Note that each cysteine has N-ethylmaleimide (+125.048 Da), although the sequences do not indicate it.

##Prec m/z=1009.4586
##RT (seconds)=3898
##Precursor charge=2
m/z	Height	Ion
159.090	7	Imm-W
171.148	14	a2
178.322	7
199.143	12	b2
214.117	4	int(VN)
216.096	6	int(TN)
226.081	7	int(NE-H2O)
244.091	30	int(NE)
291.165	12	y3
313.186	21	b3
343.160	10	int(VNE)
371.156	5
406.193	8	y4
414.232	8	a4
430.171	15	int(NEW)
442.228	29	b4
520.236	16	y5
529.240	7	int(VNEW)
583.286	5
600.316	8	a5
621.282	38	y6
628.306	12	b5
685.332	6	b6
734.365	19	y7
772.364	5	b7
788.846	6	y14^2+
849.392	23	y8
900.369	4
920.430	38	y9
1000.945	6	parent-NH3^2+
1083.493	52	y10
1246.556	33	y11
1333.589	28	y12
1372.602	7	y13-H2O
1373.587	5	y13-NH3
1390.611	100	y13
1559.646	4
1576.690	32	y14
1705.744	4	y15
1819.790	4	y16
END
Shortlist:
1. VVNEWGSYYADITNDGSK (almost certain, 99%)
PTMs: none
Chemical formula: C89H128N22O32
Theoretical neutral mass: 2016.9065 Da
Precursor mass error: -1.9 ppm
Backbone bonds with an ion: 14 of 17
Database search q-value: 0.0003
Residues the ladder does not order: G16-K18

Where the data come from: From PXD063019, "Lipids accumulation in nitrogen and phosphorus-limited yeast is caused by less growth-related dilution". Species in the dataset: Yarrowia lipolytica and Rhodotorula toruloides. Sample details: strain: IFO0880; material: cells; method: label-free data-dependent acquisition, Orbitrap Fusion Lumos. Digestion enzyme: trypsin. The peptide ions were fragmented by HCD.